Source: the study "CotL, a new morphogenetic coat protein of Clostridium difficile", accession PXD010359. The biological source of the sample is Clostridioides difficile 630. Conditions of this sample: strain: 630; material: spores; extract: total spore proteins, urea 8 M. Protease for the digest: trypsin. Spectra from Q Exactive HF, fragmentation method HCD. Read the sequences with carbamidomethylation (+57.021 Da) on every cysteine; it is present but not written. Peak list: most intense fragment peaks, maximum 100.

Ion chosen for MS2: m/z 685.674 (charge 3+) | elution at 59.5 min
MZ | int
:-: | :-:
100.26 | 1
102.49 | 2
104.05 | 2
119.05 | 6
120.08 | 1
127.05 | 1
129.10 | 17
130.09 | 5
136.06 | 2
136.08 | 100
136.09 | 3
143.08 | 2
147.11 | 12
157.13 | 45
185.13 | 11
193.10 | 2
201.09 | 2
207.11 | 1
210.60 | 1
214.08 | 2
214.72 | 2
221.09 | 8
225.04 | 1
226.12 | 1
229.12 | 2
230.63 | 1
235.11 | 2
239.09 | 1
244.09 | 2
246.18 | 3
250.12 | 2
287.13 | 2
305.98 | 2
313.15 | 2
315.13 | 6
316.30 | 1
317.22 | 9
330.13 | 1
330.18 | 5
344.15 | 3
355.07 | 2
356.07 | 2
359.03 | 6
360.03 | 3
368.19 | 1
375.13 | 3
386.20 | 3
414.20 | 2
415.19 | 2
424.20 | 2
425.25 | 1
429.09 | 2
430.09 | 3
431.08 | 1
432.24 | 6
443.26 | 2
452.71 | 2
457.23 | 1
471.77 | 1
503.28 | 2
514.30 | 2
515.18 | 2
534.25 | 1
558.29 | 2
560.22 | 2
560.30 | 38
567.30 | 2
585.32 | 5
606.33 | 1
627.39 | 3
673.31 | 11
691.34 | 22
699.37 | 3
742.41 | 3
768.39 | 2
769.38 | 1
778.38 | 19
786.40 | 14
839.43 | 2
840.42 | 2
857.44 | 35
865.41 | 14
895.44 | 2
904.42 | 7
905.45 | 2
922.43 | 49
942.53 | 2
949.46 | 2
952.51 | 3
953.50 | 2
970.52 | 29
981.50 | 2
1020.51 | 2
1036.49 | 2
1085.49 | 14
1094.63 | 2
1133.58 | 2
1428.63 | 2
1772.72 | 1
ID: AISNKLDDLYGSSMGADAVK, secure
Modified residues: none
Calculated monoisotopic mass: 2053.9990 Da
Intensity explained: 80%
Source protein: Peptidase, M16 family (CD630_26610, Q182Z5)
Protein positions: 64-83
Peak annotations: {"104.05": "Imm-M", "129.10": "y1-H2O", "130.09": "y1-NH3", "136.08": "Imm-Y", "147.11": "y1", "157.13": "a2", "185.13": "b2", "193.10": "internal YG-CO", "221.09": "internal YG", "229.12": "internal LD", "244.09": "internal GAD", "246.18": "y2", "315.13": "internal GADA", "317.22": "y3", "330.18": "internal SNK", "344.15": "internal LDD", "375.13": "internal MGAD", "386.20": "b4", "424.20": "y9-H2O++", "432.24": "y4", "443.26": "internal ISNK", "452.71": "y10-H2O++", "457.23": "internal LDDL", "503.28": "y5", "514.30": "b5", "534.25": "y11-H2O++", "558.29": "b10-H2O++", "560.30": "y6", "567.30": "b10++", "627.39": "b6", "691.34": "y7", "742.41": "b7", "778.38": "y8", "839.43": "b8-H2O", "840.42": "b8-NH3", "857.44": "b8", "865.41": "y9", "904.42": "y10-H2O", "922.43": "y10", "942.53": "a9", "952.51": "b9-H2O", "953.50": "b9-NH3", "970.52": "b9", "1085.49": "y11", "1133.58": "b10", "1428.63": "y14"}